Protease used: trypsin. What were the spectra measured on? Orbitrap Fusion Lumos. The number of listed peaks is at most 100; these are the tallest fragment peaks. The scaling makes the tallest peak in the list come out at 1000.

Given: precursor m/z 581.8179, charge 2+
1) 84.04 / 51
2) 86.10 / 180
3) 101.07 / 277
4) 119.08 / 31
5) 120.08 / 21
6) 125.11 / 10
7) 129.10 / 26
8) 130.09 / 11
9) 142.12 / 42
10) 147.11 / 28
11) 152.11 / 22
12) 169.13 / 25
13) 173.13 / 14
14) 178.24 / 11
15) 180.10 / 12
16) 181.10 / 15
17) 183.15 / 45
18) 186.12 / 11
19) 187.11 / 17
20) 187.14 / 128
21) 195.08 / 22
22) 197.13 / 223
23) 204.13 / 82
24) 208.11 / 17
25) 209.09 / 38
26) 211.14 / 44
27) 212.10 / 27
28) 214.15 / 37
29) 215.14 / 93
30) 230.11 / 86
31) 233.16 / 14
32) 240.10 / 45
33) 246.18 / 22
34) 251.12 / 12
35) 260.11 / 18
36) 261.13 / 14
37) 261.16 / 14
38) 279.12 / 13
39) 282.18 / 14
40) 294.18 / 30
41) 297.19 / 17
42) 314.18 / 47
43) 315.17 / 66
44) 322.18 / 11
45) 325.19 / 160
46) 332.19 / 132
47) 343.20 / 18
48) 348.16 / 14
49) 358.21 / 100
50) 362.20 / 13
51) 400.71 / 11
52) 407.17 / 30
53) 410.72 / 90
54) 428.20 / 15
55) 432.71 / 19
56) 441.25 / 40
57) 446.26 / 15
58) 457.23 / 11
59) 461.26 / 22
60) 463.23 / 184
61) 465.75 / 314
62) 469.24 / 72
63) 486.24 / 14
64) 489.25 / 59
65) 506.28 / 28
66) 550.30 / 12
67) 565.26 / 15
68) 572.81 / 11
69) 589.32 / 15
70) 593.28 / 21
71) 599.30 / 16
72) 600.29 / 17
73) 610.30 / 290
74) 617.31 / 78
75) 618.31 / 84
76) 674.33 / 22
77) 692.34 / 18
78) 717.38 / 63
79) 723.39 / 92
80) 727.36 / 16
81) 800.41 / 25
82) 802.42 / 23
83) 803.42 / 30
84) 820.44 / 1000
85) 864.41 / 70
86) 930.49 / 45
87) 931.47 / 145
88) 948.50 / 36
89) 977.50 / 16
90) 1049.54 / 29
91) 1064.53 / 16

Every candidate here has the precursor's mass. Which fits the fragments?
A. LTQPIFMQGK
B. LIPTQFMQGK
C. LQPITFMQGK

The answer is A.

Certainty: 0.99
Matched peaks:
imm Q-NH3: 84.04
imm L/I: 86.10
imm Q: 101.07
imm F: 120.08
y1-H2O: 129.10
y1-NH3: 130.09
y1: 147.11
internal PI-CO: 183.15
y2-H2O: 186.12
y2-NH3: 187.11
a2: 187.14
b2-H2O: 197.13
y2: 204.13
internal PI: 211.14
internal TQ-H2O: 212.10
b2: 215.14
internal TQ: 230.11
internal IF-CO: 233.16
internal FM-CO: 251.12
internal MQ: 260.11
internal IF: 261.16
internal FM: 279.12
y3-H2O: 314.18
y3-NH3: 315.17
b3-H2O: 325.19
y3: 332.19
b3: 343.20
internal PIF: 358.21
y6 2+: 362.20
internal FMQ: 407.17
y7 2+: 410.72
y4: 463.23
internal PIFM: 489.25
prec-H2O 2+: 572.81
y5-NH3: 593.28
y5: 610.30
internal PIFMQ: 617.31
internal PIFMQG: 674.33
y6: 723.39
y7-NH3: 803.42
y7: 820.44
y8-NH3: 931.47
y8: 948.50
y9: 1049.54
Another precursor seems to contribute: VSIM(ox)VGDAEVK (2+), giving y2 246.18, y4 446.26, y6 618.31, y7 717.38, y8 864.41, y9 977.50, y10 1064.53